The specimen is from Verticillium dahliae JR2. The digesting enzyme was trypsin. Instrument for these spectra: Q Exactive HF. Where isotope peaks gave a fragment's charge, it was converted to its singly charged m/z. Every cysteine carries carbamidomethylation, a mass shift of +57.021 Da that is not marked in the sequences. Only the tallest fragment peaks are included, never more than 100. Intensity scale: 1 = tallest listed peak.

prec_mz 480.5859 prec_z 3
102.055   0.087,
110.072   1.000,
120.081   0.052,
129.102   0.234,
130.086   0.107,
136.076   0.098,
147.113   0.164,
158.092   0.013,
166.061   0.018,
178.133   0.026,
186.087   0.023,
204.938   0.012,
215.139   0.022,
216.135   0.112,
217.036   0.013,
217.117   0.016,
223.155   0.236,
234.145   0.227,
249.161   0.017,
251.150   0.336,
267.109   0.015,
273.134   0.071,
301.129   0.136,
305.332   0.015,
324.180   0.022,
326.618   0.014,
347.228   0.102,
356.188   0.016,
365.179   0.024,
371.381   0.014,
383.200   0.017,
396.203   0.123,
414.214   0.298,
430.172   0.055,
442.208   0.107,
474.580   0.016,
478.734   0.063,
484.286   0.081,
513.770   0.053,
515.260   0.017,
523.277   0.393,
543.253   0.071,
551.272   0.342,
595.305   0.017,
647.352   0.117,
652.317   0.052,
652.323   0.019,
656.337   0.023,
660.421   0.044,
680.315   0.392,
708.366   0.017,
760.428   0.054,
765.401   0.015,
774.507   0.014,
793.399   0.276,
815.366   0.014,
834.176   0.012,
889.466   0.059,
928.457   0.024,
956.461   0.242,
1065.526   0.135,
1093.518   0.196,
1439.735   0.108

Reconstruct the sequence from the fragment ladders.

Precursor m/z 480.5859, charge 3+, neutral mass 1438.736 Da.

In the y series, reading runs from the C-terminus and begins at water plus a proton (19.018):
y1 147.113: +128.095 = K
y2 234.145: +87.032 = S
y3 347.228: +113.083 = L/I
y4 484.286: +137.058 = H
y5 647.352: +163.066 = Y
y6 760.428: +113.076 = L/I
MH+ minus the last y ion: 679.32 = a stretch of undetermined residues

b ladder as read from the N-terminus, with a proton (1.007) as the base:
b2 251.150: +250.143 = tentatively H + L/I, order unknown
b3 414.214: +163.064 = Y
b4 551.272: +137.058 = H
b5 680.315: +129.043 = E
b6 793.399: +113.084 = L/I
b7 956.461: +163.062 = Y
b8 1093.518: +137.057 = H
Delta mass, final b ion to full peptide (MH+ minus water): 328.21 = a stretch of undetermined residues

So far the sequence reads (250.143 Da)YHELYHLSK, with masses in place of the unread parts. L stands for leucine or isoleucine, which have the same mass.

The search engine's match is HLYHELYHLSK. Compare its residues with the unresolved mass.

250.143: HL, 250.143 by calculation
Whole peptide: calculated 1438.736 Da, measured 1438.736.

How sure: 0.99
Annotated peaks: immonium E 102.055, immonium H 110.072, y1-H2O 129.102, y1-NH3 130.086, immonium Y 136.076, y1 147.113, y2-H2O 216.135, y2-NH3 217.117, a2 223.155, y2 234.145, b2 251.150, internal HE 267.109, internal YH-CO 273.134, internal YH 301.129, y5++ 324.180, y3 347.228, b3-H2O 396.203, b3 414.214, internal YHE 430.172, precursor-H2O+++ 474.580, b7++ 478.734, y4 484.286, y8++ 513.770, a4 523.277, internal LYHE 543.253, b4 551.272, y9++ 595.305, y5 647.352, a5 652.323, b5 680.315, y6 760.428, a6 765.401, b6 793.399, b7 956.461, a8 1065.526, b8 1093.518, precursor 1439.735